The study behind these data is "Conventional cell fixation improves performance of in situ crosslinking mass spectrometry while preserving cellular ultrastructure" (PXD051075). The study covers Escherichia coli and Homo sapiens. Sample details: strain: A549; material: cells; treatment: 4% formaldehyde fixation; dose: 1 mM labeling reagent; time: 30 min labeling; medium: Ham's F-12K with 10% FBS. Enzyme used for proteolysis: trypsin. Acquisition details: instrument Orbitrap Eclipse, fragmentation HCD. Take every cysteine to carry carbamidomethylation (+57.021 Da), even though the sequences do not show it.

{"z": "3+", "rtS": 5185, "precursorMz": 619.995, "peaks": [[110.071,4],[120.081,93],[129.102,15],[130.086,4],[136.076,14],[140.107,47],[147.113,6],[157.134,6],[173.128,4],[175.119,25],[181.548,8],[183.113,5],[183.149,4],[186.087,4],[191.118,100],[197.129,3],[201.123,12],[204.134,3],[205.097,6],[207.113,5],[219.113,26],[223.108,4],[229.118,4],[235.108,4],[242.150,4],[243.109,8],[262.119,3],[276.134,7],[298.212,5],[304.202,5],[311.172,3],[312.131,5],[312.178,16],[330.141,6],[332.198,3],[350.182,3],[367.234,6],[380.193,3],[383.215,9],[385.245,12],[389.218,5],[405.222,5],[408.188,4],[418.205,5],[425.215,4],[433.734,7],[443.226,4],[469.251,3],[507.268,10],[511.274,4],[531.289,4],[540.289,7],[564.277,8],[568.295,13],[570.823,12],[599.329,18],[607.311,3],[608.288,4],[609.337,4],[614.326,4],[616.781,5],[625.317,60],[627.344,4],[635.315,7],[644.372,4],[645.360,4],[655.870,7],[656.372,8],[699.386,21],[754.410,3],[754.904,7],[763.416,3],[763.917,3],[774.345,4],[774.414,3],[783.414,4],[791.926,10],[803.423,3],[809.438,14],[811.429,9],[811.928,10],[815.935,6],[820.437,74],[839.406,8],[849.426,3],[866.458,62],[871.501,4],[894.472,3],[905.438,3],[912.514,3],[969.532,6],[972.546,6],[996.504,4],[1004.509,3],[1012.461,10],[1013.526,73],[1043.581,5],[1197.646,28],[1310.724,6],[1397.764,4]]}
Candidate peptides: {"AFGGQSLK(prop)FGK(prop)GGQAHR": "90%"}
Formula: C83H128N26O23 | Bond coverage: 15 of 16 | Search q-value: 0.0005 | Protein's organism: Homo sapiens | Measured neutral mass: 1856.963 Da | Order taken from the database: A1-F2
Labelled peaks: imm(H) (110.071), imm(F) (120.081), internal-SL-CO (173.128), y_1 (175.119), internal-SL-H2O (183.113), internal-GQ (186.087), a_2 (191.118), internal-SL (201.123), internal-FG (205.097), b_2 (219.113), internal-GK(prop) (242.150), internal-GGQ (243.109), internal-FGG (262.119), b_3 (276.134), internal-LK(prop) (298.212), internal-K(prop)F-CO (304.202), y_2 (312.178), internal-GGQS (330.141), internal-K(prop)F (332.198), internal-SLK(prop)-H2O (367.234), y_3 (383.215), internal-SLK(prop) (385.245), internal-K(prop)FG (389.218), y_7^2+ (405.222), y_8^2+ (433.734), y_9^2+ (507.268), y_4 (511.274), y_5 (568.295), y_10^2+ (599.329), y_6-NH3 (608.288), precursor-NH3^3+ (614.326), y_6 (625.317), y_11^2+ (655.870), y_11^2+ isotope (656.372), y_12^2+ (699.386), y_13-H2O^2+ (754.410), y_13-NH3^2+ (754.904), y_13^2+ (763.416), y_13^2+ isotope (763.917), y_14-NH3^2+ (783.414), y_14^2+ (791.926), y_7 (809.438), y_15-H2O^2+ (811.429), y_15-NH3^2+ (811.928), y_15^2+ (820.437), y_8-NH3 (849.426), y_8 (866.458), y_9-NH3 (996.504), y_9 (1013.526), y_10 (1197.646), y_11 (1310.724), y_12 (1397.764)